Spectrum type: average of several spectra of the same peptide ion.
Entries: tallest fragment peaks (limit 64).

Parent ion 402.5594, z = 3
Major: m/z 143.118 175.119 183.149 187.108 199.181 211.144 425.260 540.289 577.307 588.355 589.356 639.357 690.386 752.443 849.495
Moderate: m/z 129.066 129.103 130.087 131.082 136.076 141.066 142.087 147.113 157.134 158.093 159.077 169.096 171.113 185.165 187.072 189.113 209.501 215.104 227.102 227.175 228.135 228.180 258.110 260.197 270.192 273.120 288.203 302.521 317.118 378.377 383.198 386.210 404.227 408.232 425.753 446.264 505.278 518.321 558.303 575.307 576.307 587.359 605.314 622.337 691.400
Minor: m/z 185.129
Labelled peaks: 129.066 [internal AG]; 143.118 [a2]; 158.093 [y1-NH3]; 159.077 [internal GE-CO]; 171.113 [b2]; 175.119 [y1]; 183.149 [internal PI-CO]; 187.072 [internal GE]; 187.108 [internal VD-CO]; 211.144 [internal PI]; 215.104 [internal VD]; 227.102 [internal EP]; 228.135 [b3]; 258.110 [internal AGE]; 270.192 [y2-H2O]; 288.203 [y2]; 408.232 [y3-NH3]; 425.260 [y3]; 540.289 [y4]; 622.337 [y5-NH3]; 639.357 [y5]; 752.443 [y6]; 849.495 [y7]
Peptide: VAGEPIVDHIR
ID confidence: very high, 99%
PTMs: none | Monoisotopic mass: 1204.6564 Da | Explained intensity: 62% | Bond coverage: 9 of 10 | Protein match: Hydrogenase-2 small chain (hybO, P69741) | Stretches of unproven order: V1-A2

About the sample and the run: The sample analysed here came from Escherichia coli. Fragment ions were generated by HCD.